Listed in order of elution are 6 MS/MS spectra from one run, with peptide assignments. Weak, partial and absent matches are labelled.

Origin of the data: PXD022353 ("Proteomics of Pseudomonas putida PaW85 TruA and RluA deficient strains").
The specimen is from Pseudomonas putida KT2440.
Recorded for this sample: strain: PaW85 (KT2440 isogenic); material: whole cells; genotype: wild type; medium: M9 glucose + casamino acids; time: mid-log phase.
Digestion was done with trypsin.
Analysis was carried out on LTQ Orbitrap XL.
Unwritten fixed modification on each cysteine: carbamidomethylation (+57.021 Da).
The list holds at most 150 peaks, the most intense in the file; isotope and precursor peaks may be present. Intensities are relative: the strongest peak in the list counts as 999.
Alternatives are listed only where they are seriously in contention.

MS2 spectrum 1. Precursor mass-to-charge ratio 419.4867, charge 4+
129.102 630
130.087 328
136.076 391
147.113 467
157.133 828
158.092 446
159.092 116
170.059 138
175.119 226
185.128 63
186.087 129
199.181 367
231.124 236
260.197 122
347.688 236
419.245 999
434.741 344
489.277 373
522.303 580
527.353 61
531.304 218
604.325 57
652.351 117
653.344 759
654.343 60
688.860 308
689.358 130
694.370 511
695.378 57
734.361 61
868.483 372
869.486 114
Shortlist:
- ALLNEKHPEDGPLLK with an M+1 precursor (0.90)
Cleavages seen: 6 of 14
Annotation:
* 147.113 = y1
* 260.197 = y2
* 527.353 = y5
* 868.483 = y8
* 434.741 = y8++
* 688.860 = y12++
* 185.128 = b2
* 129.102 = y1-H2O
* 130.087 = y1-NH3
* 157.133 = a2
* 689.358 = y12++ iso1
* 869.486 = y8 iso1

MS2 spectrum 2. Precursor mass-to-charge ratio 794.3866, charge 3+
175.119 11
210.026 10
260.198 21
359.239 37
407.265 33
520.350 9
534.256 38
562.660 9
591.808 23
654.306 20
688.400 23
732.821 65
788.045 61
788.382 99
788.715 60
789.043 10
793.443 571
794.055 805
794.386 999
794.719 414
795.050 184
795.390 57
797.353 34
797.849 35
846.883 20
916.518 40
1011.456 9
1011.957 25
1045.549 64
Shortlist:
- HQRDFCVGPTHEEVITDLAR with an M+1 precursor (0.60)
- HNREFCVGPTHEEVITDLAR with an M+1 precursor (0.25)
Different peptides fit this precursor.
Annotation (first sequence):
* 175.119 = y1
* 359.239 = y3
* 688.400 = y6
* 916.518 = y8
* 1045.549 = y9
* 591.808 = y10++
* 732.821 = b12++
* 797.353 = b13++
* 846.883 = b14++
* 1011.456 = b17++
* 788.045 = precursor-H2O+++
* 788.382 = precursor-NH3+++
* 794.055 = precursor+++
* 788.715 = precursor-NH3+++ iso1
* 794.386 = precursor+++ iso1
* 794.719 = precursor+++ iso2
* 795.050 = precursor+++ iso3
* 797.849 = b13++ iso1
* 1011.957 = b17++ iso1

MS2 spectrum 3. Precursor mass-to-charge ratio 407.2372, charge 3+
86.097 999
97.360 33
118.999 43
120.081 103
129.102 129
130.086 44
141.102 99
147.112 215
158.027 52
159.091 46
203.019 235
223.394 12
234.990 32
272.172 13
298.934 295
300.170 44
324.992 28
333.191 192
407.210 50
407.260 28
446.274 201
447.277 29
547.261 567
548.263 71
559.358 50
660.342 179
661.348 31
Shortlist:
- ARFGDLILWK with an M+1 precursor (0.99)
Cleavages seen: 5 of 9
Annotation:
* 147.112 = y1
* 333.191 = y2
* 446.274 = y3
* 559.358 = y4
* 547.261 = b5
* 660.342 = b6
* 129.102 = y1-H2O
* 130.086 = y1-NH3
* 300.170 = internal LW
* 86.097 = immonium L/I
* 120.081 = immonium F
* 159.091 = immonium W
* 447.277 = y3 iso1
* 548.263 = b5 iso1
* 661.348 = b6 iso1

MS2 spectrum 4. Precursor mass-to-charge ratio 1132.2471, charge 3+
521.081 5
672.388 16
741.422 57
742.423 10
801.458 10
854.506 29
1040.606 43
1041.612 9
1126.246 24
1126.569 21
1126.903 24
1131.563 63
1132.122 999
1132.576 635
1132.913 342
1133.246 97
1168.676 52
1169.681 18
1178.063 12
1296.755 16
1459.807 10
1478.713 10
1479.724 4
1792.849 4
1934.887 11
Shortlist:
- VRVVSMPCTSVFDAQDAAYKQSVLPVEVAAR with an M+1 precursor (0.45)
- VRVVSMPCTSVFDAQDAAYKQSVLPLEVGAR with an M+1 precursor (0.45)
Different peptides fit this precursor.
Annotation (first sequence):
* 741.422 = y7
* 854.506 = y8
* 1040.606 = y10
* 1168.676 = y11
* 1296.755 = y12
* 1459.807 = y13
* 801.458 = y15++
* 672.388 = b6
* 1478.713 = b13
* 1792.849 = b16
* 1934.887 = b18
* 1126.246 = precursor-NH3+++
* 742.423 = y7 iso1
* 1041.612 = y10 iso1
* 1169.681 = y11 iso1
* 1479.724 = b13 iso1

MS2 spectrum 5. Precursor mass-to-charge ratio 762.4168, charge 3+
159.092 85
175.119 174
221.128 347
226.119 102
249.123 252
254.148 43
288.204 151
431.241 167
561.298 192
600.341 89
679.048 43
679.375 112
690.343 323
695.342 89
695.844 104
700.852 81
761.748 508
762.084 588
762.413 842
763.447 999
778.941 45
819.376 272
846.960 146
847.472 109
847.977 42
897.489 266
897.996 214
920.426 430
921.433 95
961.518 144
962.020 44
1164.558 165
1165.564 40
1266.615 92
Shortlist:
- TFIQTHQLDAVVCIAAALRR with an M+2 precursor (0.90)
Cleavages seen: 5 of 19
Annotation:
* 175.119 = y1
* 846.960 = y15++
* 897.489 = y16++
* 961.518 = y17++
* 249.123 = b2
* 221.128 = a2
* 761.748 = precursor+++
* 762.084 = precursor+++ iso1
* 762.413 = precursor+++ iso2
* 897.996 = y16++ iso1
* 962.020 = y17++ iso1

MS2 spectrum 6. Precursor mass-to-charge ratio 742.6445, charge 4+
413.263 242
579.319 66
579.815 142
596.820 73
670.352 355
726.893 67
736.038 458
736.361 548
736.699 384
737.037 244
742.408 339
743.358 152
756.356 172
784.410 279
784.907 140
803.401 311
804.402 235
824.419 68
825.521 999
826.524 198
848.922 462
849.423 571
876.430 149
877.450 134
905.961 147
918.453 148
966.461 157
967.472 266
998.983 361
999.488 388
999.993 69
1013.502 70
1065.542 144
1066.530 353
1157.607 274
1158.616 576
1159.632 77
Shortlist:
- IGKIEHAN[+0.9840]GGTLFLDEVESMPINLQIK (0.25)
- IGKIEHAN[+0.9840]GGTLFLDEVESMPLNLQIK (0.25)
The sequence fits with Ile and with Leu.
Annotation (first sequence):
* 825.521 = y7
* 413.263 = y7++
* 596.820 = b12++
* 670.352 = b13++
* 726.893 = b14++
* 784.410 = b15++
* 848.922 = b16++
* 784.907 = b15++ iso1
* 826.524 = y7 iso1
* 849.423 = b16++ iso1